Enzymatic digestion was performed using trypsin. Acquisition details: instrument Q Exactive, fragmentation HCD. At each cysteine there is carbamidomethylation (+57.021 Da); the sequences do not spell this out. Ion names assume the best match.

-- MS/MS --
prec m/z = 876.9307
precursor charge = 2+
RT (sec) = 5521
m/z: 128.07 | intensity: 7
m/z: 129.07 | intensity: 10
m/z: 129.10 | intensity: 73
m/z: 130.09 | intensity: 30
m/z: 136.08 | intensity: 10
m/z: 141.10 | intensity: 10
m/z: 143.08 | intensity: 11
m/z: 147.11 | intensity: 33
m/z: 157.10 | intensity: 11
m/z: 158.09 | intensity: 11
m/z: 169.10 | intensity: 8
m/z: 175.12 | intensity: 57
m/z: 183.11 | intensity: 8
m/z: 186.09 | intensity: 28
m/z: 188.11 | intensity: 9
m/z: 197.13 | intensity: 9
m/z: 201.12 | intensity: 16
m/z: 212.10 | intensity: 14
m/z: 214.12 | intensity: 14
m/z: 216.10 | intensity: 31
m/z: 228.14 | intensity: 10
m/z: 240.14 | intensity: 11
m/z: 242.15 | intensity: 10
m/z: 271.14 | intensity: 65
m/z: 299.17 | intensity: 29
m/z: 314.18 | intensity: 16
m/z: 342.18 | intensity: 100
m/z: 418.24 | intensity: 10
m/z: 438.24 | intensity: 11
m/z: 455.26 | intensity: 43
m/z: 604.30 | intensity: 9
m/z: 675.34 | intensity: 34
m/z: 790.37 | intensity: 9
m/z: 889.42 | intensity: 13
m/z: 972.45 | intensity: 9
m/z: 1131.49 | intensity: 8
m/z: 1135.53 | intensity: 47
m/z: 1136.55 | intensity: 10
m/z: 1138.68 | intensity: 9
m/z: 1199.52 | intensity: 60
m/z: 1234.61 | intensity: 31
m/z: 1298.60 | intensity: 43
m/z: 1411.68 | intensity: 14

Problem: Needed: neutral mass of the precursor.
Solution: Result 1751.847 Da; calc: (m/z − 1.00728) × 2.

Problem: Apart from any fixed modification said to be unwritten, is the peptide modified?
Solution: Yes, this peptide carries oxidation on M8.

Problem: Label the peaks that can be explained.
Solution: y1 = 147.11, y3 = 418.24, y5 = 604.30, y6 = 675.34, y7 = 790.37, y10 = 1199.52, y11 = 1298.60, y12 = 1411.68, b2 = 157.10, b3 = 271.14, b4 = 342.18, b5 = 455.26, y1-NH3 = 130.09, y10-CH4SO = 1135.53, y11-CH4SO = 1234.61, b5-NH3 = 438.24, a2 = 129.10, a4 = 314.18, AA internal = 143.08, NA-CO internal = 158.09, NA internal = 186.09, VN internal = 214.12, NAI internal = 299.17, imm Y = 136.08

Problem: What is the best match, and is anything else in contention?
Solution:
1) GVNAIVYM(ox)VDAADRDK (99%)